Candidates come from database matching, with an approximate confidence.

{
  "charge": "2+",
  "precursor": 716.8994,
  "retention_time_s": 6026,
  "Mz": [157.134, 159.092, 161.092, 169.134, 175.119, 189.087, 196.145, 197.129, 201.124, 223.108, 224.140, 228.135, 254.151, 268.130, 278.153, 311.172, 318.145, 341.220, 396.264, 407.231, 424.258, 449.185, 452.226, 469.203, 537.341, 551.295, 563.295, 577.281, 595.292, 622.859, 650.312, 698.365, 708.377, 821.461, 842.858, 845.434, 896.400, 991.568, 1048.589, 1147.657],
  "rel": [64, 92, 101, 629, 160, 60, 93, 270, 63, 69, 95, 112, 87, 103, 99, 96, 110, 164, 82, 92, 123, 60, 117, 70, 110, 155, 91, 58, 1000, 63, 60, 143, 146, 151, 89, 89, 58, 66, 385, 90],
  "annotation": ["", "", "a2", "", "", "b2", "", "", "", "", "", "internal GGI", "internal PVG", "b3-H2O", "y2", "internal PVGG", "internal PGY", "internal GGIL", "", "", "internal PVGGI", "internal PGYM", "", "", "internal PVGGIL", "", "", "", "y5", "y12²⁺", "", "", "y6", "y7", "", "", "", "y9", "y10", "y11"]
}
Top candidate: TSPVGGILIPGYMK, 99%
Chemical formula: C66H109N15O18S
Theoretical neutral mass: 1431.7796 Da
Mass error: +3.3 ppm
Intensity explained: 54%
From protein: 26S proteasome non-ATPase regulatory subunit 5 (A0A8R2APU6)
Location: 258-271
Protein's organism: Bombyx mori
Precursor neutral mass: 1431.784 Da
Order not fixed by the main ion series: T1-S2, G6-I7, P10-Y12, M13-K14

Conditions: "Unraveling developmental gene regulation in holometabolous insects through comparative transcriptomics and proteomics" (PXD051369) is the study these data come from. Sample source (organism): Bombyx mori. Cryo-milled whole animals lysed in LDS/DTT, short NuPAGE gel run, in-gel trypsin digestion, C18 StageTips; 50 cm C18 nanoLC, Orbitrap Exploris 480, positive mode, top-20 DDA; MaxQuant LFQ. Enzymatic digestion was performed using trypsin. Mass spectrometer: Orbitrap Exploris 480. Fragmentation method: HCD.